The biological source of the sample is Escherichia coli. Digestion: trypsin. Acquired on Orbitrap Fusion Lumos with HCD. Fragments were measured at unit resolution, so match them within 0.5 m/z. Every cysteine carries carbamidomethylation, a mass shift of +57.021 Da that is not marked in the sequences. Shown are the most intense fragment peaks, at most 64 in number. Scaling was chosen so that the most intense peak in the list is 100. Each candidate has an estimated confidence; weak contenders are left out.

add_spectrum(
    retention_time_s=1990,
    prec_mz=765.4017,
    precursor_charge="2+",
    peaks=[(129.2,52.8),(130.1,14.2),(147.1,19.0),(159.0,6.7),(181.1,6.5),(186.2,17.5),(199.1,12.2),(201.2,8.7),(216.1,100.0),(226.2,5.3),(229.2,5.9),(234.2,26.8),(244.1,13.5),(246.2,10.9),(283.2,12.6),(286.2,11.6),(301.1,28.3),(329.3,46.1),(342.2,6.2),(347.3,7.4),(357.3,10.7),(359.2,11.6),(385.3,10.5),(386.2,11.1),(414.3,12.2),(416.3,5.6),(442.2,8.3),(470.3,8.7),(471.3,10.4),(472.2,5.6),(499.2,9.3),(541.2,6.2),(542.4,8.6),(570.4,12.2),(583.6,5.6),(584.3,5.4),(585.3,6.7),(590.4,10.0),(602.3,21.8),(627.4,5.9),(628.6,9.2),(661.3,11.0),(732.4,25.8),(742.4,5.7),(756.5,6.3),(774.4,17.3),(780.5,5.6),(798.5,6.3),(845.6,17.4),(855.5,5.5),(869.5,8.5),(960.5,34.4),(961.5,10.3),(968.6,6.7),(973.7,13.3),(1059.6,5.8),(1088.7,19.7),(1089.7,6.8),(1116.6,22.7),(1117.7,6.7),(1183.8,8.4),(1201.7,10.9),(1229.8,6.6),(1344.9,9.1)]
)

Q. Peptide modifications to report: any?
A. None to report.

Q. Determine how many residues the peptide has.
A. Its length is 14 residues.

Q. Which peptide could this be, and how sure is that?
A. GKDLGVWGDQDLVK [99%]

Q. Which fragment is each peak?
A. y_1 at 147.1 | y_2 at 246.2 | y_3 at 359.2 | y_5 at 602.3 | y_7 at 774.4 | y_8 at 960.5 | y_9 at 1059.6 | y_10 at 1116.6 | y_11 at 1229.8 | y_12 at 1344.9 | b_2 at 186.2 | b_3 at 301.1 | b_4 at 414.3 | b_5 at 471.3 | b_6 at 570.4 | y_1-H2O at 129.2 | y_2-NH3 at 229.2 | y_3-NH3 at 342.2 | y_5-NH3 at 585.3 | b_3-H2O at 283.2 | a_4 at 386.2 | a_6 at 542.4 | imm(W) at 159.0 | y_8 13C at 961.5 | y_10 13C at 1117.7

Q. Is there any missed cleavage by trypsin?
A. 1 altogether: after K2.

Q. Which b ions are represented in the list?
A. b2, b3, b4, b5 and b6.

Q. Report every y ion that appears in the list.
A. y1, y2, y3, y5, y7, y8, y9, y10, y11 and y12.

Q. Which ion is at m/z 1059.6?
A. The signal at m/z 1059.6 is annotated y_9: the last 9 residues (VWGDQDLVK), charge 1+.